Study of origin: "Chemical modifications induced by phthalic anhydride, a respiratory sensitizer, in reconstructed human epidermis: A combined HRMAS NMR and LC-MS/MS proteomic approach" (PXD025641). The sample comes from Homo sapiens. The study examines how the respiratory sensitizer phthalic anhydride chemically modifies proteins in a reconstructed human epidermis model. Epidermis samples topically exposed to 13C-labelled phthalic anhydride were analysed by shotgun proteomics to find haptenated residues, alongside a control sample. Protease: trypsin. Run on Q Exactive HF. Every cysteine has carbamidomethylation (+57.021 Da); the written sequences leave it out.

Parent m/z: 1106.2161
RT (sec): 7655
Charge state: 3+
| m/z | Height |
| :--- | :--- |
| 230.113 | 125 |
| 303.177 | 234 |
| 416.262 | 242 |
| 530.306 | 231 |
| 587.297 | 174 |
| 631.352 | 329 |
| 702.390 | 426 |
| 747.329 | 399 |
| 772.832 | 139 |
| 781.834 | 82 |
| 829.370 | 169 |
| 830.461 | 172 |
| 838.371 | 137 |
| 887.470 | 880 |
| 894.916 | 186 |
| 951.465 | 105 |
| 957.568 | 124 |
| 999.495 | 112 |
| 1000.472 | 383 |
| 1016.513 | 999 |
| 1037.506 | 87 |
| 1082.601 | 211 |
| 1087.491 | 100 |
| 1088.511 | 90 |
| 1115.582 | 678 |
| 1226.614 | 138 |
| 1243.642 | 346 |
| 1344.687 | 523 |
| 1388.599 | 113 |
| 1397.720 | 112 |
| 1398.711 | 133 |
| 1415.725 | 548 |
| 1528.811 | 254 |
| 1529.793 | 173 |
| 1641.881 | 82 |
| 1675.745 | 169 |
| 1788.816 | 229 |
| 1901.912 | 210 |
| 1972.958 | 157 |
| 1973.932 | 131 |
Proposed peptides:
1. VREAMCPGVSGEDSSLLLATQVEGQATNLQR	firm, 99%
Chemical formula: C136H230N42O50S2
Calculated mass: 3315.6187 Da
Organism: Homo sapiens
Order taken from the database: V1-M5, P7-V9, S10-D13, G24-Q25, Q30-R31
Fragment ions: 1016.513 = y9, 887.470 = y8, 1115.582 = y10, 1415.725 = y13, 1344.687 = y12, 702.390 = y6, 747.329 = b6, 1000.472 = b9, 1243.642 = y11, 631.352 = y5, 1528.811 = y14, 416.262 = y3, 303.177 = y2, 530.306 = y4, 1788.816 = b17, 1901.912 = b18, 894.916 = b17^2, 587.297 = b5, 1675.745 = b16, 829.370 = b16-18^2, 1972.958 = b19, 772.832 = b15-18^2, 1226.614 = y11-17, 838.371 = b16^2, 1398.711 = y13-17, 230.113 = internal TQ, 1388.599 = b13, 999.495 = y9-17, 1397.720 = y13-18, 951.465 = b18^2, 1037.506 = b20^2, 781.834 = b15^2, 1641.881 = y15